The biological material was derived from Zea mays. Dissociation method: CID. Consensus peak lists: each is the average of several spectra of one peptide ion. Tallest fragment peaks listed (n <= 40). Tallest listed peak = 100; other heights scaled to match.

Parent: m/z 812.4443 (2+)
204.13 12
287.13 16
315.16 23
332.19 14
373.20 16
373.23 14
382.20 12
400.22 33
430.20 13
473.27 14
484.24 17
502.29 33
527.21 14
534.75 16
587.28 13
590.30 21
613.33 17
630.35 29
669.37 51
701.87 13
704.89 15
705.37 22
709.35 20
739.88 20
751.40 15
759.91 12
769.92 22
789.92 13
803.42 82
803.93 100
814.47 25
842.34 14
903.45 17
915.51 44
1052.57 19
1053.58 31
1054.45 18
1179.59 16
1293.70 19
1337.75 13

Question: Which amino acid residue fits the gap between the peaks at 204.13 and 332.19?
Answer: Peak-to-peak difference 128.06; matches glutamine (Q), residue mass 128.06.

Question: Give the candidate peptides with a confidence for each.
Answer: SQAIATHTALQGLQGK [secure]

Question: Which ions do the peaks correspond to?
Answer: 803.93 precursor-17^2, 803.42 precursor-18^2, 669.37 y13^2, 915.51 y9, 502.29 y5, 400.22 b4, 630.35 y6, 814.47 y8, 315.16 y3-17, 590.30 b12^2, 709.35 b7, 1052.57 y10, 613.33 y6-17, 287.13 b3, 1179.59 b12, 704.89 y14^2, 332.19 y3, 701.87 b14-18^2, 1337.75 y13, 759.91 y15-18^2, 204.13 y2, 382.20 b4-18

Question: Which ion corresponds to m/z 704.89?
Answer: m/z 704.89: y14^2, the last 14 residues (AIATHTALQGLQGK), charge 2+.

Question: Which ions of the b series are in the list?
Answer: b3, b4, b7 and b12.

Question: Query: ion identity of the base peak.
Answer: m/z 803.93 = precursor-17^2; the whole peptide after loss of ammonia.

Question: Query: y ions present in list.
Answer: y2, y3, y5, y6, y8, y9, y10, y13 and y14.